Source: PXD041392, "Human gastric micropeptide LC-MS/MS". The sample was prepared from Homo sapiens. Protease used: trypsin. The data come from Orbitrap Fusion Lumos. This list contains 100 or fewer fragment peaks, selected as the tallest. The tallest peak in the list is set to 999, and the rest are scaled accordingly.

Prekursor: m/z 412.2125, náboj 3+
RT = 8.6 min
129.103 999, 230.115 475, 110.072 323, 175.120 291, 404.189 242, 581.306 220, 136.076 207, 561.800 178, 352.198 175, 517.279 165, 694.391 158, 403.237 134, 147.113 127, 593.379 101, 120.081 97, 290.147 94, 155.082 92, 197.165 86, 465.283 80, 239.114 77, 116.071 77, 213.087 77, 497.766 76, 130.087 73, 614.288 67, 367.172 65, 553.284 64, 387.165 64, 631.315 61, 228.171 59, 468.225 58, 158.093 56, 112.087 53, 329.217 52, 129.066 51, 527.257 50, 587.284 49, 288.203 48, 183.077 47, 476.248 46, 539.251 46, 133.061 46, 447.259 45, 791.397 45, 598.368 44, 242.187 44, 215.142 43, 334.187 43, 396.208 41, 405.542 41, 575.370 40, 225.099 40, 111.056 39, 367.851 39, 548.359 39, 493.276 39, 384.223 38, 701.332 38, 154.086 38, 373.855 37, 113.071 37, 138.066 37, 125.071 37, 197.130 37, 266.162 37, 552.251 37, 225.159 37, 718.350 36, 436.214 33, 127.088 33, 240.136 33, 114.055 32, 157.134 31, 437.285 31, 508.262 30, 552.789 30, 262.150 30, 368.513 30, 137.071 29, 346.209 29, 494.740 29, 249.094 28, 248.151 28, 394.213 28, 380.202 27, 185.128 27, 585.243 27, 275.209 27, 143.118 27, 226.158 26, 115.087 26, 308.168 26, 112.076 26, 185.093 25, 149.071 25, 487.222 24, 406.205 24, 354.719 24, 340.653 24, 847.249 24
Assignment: KVTM[+15.9949]QNLNDR
Estimated confidence: near certain, 99%
Monoisotopic mass: 1233.6136 Da
Share of listed intensity explained: 25%
Termini: one end was not made by the enzyme
Identified fragments:
  175.120 y1
  290.147 y2
  404.189 y3
  517.279 y4
  631.315 y5
  228.171 b2
  329.217 b3
  476.248 b4
  718.350 b6
  158.093 y1-NH3
  387.165 y3-NH3
  614.288 y5-NH3
  230.115 b4-NH3 2+
  587.284 b5-NH3
  701.332 b6-NH3
  406.205 p-H2O 3+
  112.087 immonium R-NH3